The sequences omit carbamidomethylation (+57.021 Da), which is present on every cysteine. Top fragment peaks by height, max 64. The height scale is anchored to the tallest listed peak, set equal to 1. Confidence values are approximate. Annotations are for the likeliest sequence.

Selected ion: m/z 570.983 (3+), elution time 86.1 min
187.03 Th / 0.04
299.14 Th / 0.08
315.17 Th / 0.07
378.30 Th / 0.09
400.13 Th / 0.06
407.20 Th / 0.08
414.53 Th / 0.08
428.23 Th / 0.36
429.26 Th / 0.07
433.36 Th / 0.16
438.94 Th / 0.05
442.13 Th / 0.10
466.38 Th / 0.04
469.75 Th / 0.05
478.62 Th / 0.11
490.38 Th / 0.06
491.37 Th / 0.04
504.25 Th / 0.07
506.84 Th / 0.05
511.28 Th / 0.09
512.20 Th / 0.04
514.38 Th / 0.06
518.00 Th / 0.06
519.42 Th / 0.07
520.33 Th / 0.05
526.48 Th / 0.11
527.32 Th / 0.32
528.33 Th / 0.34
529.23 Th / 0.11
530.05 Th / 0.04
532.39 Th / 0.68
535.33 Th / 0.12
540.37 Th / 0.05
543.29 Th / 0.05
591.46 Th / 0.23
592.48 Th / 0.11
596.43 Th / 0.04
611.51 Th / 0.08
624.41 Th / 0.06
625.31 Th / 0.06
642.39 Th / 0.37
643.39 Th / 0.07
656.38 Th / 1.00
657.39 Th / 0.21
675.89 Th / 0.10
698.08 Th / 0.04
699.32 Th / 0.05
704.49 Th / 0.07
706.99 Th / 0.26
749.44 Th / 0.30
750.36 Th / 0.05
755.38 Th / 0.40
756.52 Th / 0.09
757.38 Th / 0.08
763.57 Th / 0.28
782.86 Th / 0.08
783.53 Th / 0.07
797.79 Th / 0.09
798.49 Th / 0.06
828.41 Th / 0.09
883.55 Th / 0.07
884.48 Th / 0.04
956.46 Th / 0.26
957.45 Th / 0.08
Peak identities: 428.23 y4, 527.32 y5, 656.38 y6, 755.38 y7, 378.30 y7++, 883.55 y8, 442.13 y8++, 506.84 y9++, 535.33 y10++, 706.99 y13++, 763.57 y14++, 299.14 b3, 400.13 b4, 699.32 b7, 828.41 b8, 956.46 b9, 478.62 b9++, 528.33 b10++, 782.86 b15++, 433.36 y8-H2O++, 526.48 y10-H2O++, 511.28 b5-H2O, 624.41 b6-H2O, 625.31 b6-NH3, 469.75 b9-H2O++, 642.39 b12++ or b6, 429.26 y4 isotope, 657.39 y6 isotope, 756.52 y7 isotope, 884.48 y8 isotope, 957.45 b9 isotope
Top hit: NALTEIGEQVEVPLAK
Confidence: confident
Modified residues: none | Molecular formula: C75H127N19O26 | Cleavages seen: 11 of 15 | Protein: Trigger factor (tig, Q601G9) | Organism: Mesomycoplasma hyopneumoniae | Residues the ladder does not order: N1-A2, E5-I6, P13-A15

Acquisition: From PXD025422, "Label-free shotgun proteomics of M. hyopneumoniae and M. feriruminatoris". The study's record names Mesomycoplasma hyopneumoniae 232 and Mycoplasma feriruminatoris. The sample: strain: 232; material: cells; medium: Hayflick medium without glucose with 0.5% sodium pyruvate; time: 48 h growth. The proteins underwent trypsin digestion. Fragmentation by CID; spectra measured on LTQ Orbitrap Velos. MS2 resolution: low (0.5 m/z tolerance).